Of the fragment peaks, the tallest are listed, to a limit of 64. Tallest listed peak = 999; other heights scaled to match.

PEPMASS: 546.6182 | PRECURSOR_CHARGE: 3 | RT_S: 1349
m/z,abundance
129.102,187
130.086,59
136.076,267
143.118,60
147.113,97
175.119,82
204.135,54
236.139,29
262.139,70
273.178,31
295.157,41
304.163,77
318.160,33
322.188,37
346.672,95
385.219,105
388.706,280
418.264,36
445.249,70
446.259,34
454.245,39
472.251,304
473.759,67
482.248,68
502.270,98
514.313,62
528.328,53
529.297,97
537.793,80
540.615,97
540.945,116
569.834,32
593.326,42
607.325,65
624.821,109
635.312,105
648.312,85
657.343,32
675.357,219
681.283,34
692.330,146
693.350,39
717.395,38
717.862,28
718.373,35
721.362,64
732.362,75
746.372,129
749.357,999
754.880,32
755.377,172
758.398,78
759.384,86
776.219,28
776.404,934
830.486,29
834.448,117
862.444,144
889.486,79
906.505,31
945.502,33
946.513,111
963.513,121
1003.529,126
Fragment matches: 147.113 [y1], 204.135 [y2], 675.357 [y5], 776.404 [y6], 388.706 [y6^2+], 889.486 [y7], 445.249 [y7^2+], 946.513 [y8], 473.759 [y8^2+], 1003.529 [y9], 502.270 [y9^2+], 385.219 [b3], 472.251 [b4], 635.312 [b5], 318.160 [b5^2+], 692.330 [b6], 346.672 [b6^2+], 749.357 [b7], 862.444 [b8], 482.248 [b9^2+], 624.821 [b11^2+], 717.862 [b12^2+], 746.372 [b13^2+], 129.102 [y1-H2O], 130.086 [y1-NH3], 657.343 [y5-H2O], 758.398 [y6-H2O], 759.384 [y6-NH3], 732.362 [y13-H2O^2+], 454.245 [b4-H2O], 721.362 [a7], 834.448 [a8], 540.615 [parent-H2O^3+], 540.945 [parent-NH3^3+], 136.076 [imm Y]
Best candidate: RIDSYGGITERWGK (confidence 0.99)
Modifications: none; Formula: C72H112N22O22; Calculated mass: 1636.8322 Da; Matched intensity: 78%; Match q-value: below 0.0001; Taxon: Akkermansia muciniphila; Residues the ladder does not order: R1-D3, E10-R11

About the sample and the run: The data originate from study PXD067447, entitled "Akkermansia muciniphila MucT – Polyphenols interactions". Sample origin: Akkermansia muciniphila ATCC BAA-835. Sample details: strain: MucT (ATCC BAA-835); material: cells; medium: basal medium; treatment: vehicle control; time: 21 h. Protein digestion was performed with trypsin. Fragmentation: HCD; instrument: Orbitrap Exploris 480.